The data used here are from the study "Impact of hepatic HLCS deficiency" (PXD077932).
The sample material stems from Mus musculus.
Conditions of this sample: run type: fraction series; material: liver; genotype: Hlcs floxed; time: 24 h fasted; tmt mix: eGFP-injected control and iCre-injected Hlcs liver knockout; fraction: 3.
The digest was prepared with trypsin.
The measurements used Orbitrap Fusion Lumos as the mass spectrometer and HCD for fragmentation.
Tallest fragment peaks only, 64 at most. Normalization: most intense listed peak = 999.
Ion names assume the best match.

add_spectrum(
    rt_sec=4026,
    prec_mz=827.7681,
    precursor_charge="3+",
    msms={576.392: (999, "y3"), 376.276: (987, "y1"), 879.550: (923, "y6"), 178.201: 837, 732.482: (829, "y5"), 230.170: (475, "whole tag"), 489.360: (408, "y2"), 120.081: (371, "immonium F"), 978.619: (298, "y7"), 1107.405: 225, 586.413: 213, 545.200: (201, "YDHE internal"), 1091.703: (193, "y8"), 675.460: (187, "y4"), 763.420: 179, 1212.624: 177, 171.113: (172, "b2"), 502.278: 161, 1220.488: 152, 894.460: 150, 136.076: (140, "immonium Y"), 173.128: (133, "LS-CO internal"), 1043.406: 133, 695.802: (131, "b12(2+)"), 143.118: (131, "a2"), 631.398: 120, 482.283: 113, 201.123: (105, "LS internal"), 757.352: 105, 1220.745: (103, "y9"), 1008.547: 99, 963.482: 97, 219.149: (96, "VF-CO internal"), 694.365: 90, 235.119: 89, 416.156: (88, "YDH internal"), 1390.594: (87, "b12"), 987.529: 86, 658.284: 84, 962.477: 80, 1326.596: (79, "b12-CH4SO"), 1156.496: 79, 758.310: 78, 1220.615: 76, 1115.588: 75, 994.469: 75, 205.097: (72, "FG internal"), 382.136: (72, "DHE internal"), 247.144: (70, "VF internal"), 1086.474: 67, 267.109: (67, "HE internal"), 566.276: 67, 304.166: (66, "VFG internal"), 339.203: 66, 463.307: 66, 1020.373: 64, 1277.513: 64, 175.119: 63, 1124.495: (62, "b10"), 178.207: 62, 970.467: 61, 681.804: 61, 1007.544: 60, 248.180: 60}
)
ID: LGLSDM(+15.99)NVYDHELVFGVSLK(+229.16) 98%
Modified residues: oxidation on M6 and a TMT 6/10/11-plex tag on K20; Calculated monoisotopic mass: 2480.2824 Da; Bonds covered: 11 of 19; From protein: Bleomycin hydrolase (Blmh, Q8R016); Position in protein: 336-355; Precursor neutral mass: 2480.282 Da